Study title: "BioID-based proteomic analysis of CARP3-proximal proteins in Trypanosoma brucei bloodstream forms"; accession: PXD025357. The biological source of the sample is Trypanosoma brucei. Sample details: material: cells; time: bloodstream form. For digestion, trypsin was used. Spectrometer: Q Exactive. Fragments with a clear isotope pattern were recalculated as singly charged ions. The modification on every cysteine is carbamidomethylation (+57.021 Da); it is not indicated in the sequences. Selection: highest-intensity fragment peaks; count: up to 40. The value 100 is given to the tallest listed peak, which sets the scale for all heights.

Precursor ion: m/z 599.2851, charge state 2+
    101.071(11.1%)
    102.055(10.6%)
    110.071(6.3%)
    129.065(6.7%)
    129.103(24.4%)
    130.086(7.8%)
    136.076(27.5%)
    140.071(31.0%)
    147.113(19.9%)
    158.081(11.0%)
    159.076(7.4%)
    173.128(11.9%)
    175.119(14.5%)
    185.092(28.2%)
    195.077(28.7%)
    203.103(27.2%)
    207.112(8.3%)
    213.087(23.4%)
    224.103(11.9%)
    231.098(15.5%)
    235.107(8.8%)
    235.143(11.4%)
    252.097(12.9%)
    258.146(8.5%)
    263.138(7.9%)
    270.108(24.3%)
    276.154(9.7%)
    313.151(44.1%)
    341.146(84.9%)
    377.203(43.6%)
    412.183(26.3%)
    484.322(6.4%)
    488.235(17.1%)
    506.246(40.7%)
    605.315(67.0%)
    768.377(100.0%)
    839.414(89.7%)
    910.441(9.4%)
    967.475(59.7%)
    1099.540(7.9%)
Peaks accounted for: 147.113 -> y1 +K | 276.154 -> y2 +E | 377.203 -> y3 +T | 506.246 -> y4 +E | 605.315 -> y5 +V | 768.377 -> y6 +Y | 839.414 -> y7 +A | 967.475 -> y9 +GA | 231.098 -> b2 +ET | 129.103 -> y1-H2O | 130.086 -> y1-NH3 | 258.146 -> y2-H2O | 488.235 -> y4-H2O | 213.087 -> b2-H2O | 270.108 -> b3-H2O | 341.146 -> b4-H2O | 412.183 -> b5-H2O | 102.055 -> a1 | 203.103 -> a2 | 101.071 -> int GA-CO | 129.065 -> int GA | 159.076 -> int TG | 207.112 -> int AY-CO | 235.107 -> int AY | 235.143 -> int YV-CO | 263.138 -> int YV | 136.076 -> imm. Y
Best match: ETGAAYVETEK, probability 99%
Modifications: none | Matched intensity: 78% | Bond coverage: 8 of 10 | From protein: Eukaryotic release factor 3, putative (Tb11.02.4030, Q385F3)